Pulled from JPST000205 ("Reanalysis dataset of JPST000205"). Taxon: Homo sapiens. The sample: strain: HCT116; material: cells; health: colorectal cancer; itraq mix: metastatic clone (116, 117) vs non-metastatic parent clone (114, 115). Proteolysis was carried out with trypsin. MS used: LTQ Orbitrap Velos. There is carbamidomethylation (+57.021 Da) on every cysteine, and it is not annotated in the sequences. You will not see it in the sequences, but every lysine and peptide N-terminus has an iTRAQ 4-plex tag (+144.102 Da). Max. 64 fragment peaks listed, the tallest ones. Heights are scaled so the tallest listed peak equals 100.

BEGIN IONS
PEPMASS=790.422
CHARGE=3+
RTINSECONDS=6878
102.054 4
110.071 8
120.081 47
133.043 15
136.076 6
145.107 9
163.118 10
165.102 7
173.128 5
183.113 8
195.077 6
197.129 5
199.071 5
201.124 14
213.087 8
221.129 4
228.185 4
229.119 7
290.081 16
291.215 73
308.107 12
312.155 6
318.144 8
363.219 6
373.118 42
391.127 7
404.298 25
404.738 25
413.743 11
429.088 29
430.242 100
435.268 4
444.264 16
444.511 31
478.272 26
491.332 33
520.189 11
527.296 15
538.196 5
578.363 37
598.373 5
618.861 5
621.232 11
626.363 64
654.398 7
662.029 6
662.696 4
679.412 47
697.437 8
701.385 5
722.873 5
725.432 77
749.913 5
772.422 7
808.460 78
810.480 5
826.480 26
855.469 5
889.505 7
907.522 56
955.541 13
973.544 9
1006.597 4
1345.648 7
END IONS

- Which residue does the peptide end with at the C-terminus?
  Lysine (K)

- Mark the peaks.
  {"y1 +K": 291.215, "y2 +L": 404.298, "y3 +S": 491.332, "y4 +S": 578.363, "y5 +T": 679.412, "y6 +E": 808.460, "y7 +V": 907.522, "y8 +V": 1006.597, "b3 +VAD": 430.242, "b4 +P": 527.296, "b5 +V": 626.363, "b6 +V": 725.432, "b7 +T": 826.480, "b8 +F": 973.544, "y7-H2O": 889.505, "b8-H2O": 955.541, "b11-H2O": 1345.648, "a5": 598.373, "a6": 697.437, "int. VT-CO": 173.128, "int. VT-H2O": 183.113, "int. PV": 197.129, "int. VT": 201.124, "int. DP": 213.087, "int. VE": 229.119, "int. CE": 290.081, "int. FC": 308.107, "int. DPV": 312.155, "int. CET-H2O": 373.118, "int. CET": 391.127, "int. TFCE": 538.196, "imm E": 102.054, "imm F": 120.081, "imm C(cam)": 133.043}

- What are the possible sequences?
  VADPVVTFCETVVETSSLK
Conf.: secure, 99%

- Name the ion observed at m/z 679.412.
  The peak at m/z 679.412 comes from y5, that is, the last 5 residues (TSSLK), charge 1+.